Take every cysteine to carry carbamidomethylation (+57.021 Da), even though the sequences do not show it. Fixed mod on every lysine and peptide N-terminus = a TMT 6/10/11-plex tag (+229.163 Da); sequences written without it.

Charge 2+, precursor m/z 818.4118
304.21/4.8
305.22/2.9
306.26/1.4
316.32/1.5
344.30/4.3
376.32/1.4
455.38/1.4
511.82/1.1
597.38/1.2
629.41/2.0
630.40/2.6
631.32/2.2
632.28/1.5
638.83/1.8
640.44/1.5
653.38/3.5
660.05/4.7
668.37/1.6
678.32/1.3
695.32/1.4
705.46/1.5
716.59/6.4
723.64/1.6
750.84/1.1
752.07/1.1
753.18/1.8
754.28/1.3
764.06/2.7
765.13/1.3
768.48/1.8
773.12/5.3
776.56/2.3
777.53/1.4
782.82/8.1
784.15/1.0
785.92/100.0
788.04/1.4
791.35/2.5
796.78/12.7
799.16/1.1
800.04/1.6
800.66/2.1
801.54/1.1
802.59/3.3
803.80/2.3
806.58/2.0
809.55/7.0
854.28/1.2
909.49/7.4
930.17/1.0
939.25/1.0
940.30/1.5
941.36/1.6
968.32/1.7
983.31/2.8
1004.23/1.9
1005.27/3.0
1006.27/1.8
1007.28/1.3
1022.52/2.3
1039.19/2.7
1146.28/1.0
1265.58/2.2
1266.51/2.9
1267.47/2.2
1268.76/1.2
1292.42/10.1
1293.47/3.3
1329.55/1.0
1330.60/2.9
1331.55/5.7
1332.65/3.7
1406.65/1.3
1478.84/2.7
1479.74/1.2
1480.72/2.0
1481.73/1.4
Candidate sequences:
1) NPGVAWEYSMPR | 0.90
Modifications: only the fixed ones; Calculated monoisotopic mass: 1634.8078 Da; Cleavages seen: 2 of 11; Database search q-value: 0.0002; Protein match: A disintegrin and metalloproteinase with thrombospondin motifs 16 (ADAMTS16, Q8TE57); Residues: 848-859; Species: Homo sapiens; Precursor neutral mass: 1634.809 Da; Residues the ladder does not order: P2-E7, Y8-R12
Peak annotations: 344.30 is b1 | 653.38 is y5 | 809.55 is precursor-H2O^2 | 983.31 is b7 | 1022.52 is y8-NH3 | 1292.42 is y11 | 1293.47 is y11+i

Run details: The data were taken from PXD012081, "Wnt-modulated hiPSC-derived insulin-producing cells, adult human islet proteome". Taxon: Homo sapiens. Sample conditions: run type: fraction series; material: hiPSC-derived pancreatic endocrine cells and adult pancreatic islets (mixed in TMT pool); extract: basic pH reversed-phase peptide fraction. Proteolysis was carried out with trypsin. How were the spectra acquired? On Orbitrap Fusion, using CID. Fragment m/z values are accurate only to about 0.5.